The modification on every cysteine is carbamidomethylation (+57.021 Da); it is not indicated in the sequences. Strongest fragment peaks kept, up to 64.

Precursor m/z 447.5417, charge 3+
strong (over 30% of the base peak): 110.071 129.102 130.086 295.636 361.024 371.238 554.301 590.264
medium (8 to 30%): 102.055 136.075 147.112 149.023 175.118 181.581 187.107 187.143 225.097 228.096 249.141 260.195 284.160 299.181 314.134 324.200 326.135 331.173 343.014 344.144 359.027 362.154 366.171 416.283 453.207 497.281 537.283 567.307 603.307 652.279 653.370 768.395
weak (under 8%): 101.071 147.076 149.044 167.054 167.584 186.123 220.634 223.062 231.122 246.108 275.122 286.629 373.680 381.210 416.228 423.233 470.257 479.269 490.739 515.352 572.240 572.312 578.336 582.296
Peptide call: HSHLDVGGS[Phospho]PVR [near certain]
Monoisotopic mass: 1339.6034 Da | Bond coverage: 7 of 11 | Residues whose order the peaks leave open: H1-S2, L4-D5, G8-S9, P10-V11
Peaks accounted for: 110.071 [imm(H)]; 175.118 [y(1)]; 181.581 [b(3)++]; 186.123 [y(3)++]; 220.634 [y(4)-H3PO4++]; 225.097 [b(2)]; 249.141 [y(5)-H3PO4++]; 286.629 [b(5)-H2O++]; 295.636 [b(5)++]; 344.144 [b(3)-H2O]; 362.154 [b(3)]; 366.171 [internal HLD]; 371.238 [y(3)]; 373.680 [b(7)++]; 453.207 [internal SHLD]; 497.281 [y(5)-H3PO4]; 554.301 [y(6)-H3PO4]; 590.264 [b(5)]; 652.279 [y(6)]; 653.370 [y(7)-H3PO4]; 768.395 [y(8)-H3PO4]

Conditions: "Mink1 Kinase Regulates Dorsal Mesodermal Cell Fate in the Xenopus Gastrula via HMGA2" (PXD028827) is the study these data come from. Derived from Xenopus tropicalis. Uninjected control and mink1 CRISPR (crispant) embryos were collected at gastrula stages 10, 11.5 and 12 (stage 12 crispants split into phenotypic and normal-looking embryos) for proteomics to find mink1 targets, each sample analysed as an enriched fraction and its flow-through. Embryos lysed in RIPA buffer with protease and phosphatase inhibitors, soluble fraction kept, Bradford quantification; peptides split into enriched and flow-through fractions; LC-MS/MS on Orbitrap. Experimental condition: material: whole embryo lysate, soluble fraction; genotype: wild type; treatment: uninjected control; time: stage 10. The measurements were made on LTQ Orbitrap Elite.